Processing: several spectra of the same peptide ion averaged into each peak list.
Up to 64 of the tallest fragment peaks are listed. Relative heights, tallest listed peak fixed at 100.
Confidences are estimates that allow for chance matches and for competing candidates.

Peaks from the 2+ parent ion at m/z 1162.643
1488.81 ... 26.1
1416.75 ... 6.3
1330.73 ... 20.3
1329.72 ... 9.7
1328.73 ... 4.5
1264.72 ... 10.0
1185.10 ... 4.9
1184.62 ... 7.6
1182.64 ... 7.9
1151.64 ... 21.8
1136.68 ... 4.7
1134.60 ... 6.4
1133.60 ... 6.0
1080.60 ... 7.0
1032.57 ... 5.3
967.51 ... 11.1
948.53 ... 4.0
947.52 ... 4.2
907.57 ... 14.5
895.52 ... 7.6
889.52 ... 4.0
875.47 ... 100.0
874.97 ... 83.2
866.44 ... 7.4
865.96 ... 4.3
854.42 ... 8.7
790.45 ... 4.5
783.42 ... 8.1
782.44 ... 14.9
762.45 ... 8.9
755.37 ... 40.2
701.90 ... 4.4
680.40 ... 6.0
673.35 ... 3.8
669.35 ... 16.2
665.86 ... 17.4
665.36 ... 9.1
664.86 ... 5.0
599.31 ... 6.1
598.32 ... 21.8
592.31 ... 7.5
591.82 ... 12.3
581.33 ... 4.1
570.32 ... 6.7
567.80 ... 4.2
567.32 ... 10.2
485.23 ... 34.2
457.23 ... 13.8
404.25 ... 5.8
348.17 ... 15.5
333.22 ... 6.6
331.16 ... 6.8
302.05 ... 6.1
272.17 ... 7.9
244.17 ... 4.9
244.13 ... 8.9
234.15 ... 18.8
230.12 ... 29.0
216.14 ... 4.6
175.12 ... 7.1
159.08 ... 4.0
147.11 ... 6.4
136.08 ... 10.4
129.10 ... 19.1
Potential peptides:
1. M[Oxidation]LGLKQVHHIAIIATDYAVSK, firm
PTMs: oxidation on M1
Monoisotopic mass: 2323.2722 Da
Cleavages seen: 11 of 20
Protein match: Uncharacterized protein YaeR (yaeR, P52096)
What each peak is: 147.11 -> y1, 234.15 -> y2, 333.22 -> y3, 404.25 -> y4, 567.32 -> y5, 854.42 -> y8, 967.51 -> y9, 1080.60 -> y10, 1151.64 -> y11, 1264.72 -> y12, 1032.57 -> y19^2, 129.10 -> y1-18, 216.14 -> y2-18, 1134.60 -> y11-17, 567.80 -> y11-17^2, 874.97 -> y16-17^2, 762.45 -> b14-18^2, 136.08 -> immonium Y, 875.47 -> y16-17^2 13C

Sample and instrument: Species of origin: Escherichia coli. The method of fragmentation was HCD.